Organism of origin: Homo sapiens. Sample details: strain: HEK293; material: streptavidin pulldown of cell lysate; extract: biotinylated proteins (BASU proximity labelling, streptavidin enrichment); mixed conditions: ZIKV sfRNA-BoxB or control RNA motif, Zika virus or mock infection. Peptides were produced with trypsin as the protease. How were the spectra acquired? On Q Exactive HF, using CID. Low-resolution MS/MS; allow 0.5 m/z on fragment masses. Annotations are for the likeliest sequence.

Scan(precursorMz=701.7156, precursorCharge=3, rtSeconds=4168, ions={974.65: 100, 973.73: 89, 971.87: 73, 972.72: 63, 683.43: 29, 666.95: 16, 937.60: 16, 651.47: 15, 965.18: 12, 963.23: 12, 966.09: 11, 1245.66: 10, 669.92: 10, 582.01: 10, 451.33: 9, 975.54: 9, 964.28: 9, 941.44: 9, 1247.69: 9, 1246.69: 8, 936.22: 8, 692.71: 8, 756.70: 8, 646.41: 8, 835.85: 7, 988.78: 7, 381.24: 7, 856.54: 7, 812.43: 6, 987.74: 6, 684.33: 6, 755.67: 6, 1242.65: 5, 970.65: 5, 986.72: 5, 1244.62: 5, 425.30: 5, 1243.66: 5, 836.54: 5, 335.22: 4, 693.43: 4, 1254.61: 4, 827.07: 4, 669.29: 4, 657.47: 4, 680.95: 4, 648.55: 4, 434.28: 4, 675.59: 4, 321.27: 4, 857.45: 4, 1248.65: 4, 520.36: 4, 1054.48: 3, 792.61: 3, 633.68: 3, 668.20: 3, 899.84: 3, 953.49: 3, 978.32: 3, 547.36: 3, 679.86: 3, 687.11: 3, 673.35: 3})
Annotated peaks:
| m/z | ion |
|---|---|
| 683.43 | b3 |
| 582.01 | y7²⁺ |
| 451.33 | y1 |
| 941.44 | b5 |
| 646.41 | y8²⁺ |
| 856.54 | y11²⁺ |
| 812.43 | b4 |
| 684.33 | b3 iso1 |
| 1254.61 | b8 |
| 827.07 | b11²⁺ |
| 434.28 | y1-NH3 |
| 520.36 | b2 |
| 1054.48 | b6 |
| 792.61 | y10²⁺ |
Proposed sequence: [TMTpro]-SQYEQ[Deamidated]LAEQNRK[TMTpro], probability 0.90
PTMs: a TMTpro tag on the N-terminus, deamidation on Q5 and a TMTpro tag on K12
Chemical formula: C78[13C]14H149N21[15N]4O30
Theoretical neutral mass: 2102.1253 Da
Precursor error: -0.2 ppm
Bonds covered: 8 of 11
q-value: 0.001
From protein: Keratin, type I cytoskeletal 10 (KRT10, P13645)
Position in protein: 323-334
Taxon: Homo sapiens
Order taken from the database: A7-E8, Q9-R11